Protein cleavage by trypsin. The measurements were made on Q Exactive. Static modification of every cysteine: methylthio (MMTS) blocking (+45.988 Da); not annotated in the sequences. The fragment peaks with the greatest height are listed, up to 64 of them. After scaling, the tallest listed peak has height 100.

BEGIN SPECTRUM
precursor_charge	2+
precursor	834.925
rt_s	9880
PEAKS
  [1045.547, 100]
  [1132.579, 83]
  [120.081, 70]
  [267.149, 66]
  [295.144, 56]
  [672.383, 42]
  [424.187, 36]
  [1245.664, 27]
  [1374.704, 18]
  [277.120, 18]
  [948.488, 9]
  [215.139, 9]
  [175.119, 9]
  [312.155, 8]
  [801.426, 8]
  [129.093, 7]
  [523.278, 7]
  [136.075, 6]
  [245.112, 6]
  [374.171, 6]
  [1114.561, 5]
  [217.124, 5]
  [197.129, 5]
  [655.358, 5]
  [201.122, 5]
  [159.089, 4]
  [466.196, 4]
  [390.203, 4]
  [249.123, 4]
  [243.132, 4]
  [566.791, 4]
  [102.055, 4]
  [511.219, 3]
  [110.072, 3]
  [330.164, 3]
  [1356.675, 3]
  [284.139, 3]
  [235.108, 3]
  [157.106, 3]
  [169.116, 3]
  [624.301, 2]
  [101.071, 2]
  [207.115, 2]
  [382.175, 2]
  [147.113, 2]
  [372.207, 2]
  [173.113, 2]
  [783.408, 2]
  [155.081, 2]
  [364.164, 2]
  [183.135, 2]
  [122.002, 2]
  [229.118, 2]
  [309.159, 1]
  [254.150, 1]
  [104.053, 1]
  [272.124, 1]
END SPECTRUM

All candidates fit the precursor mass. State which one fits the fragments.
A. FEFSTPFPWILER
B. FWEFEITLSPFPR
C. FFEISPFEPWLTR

Candidate C: FFEISPFEPWLTR.

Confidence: secure, 99%
Ion assignments: imm(E) = 102.055, imm(F) = 120.081, imm(W) = 159.089, y1 = 175.119, int. LT-H2O = 197.129, int. IS = 201.122, int. LT = 215.139, int. EI = 243.132, int. FE-CO = 249.123, a2 = 267.149, int. FE = 277.120, int. PW = 284.139, b2 = 295.144, int. EIS-H2O = 312.155, int. EIS = 330.164, int. PFE = 374.171, int. FEI = 390.203, b3 = 424.187, y8++ = 523.278, y9++ = 566.791, b5 = 624.301, y5-NH3 = 655.358, y5 = 672.383, y6-H2O = 783.408, y6 = 801.426, y7 = 948.488, y8 = 1045.547, y9-H2O = 1114.561, y9 = 1132.579, y10 = 1245.664, y11 = 1374.704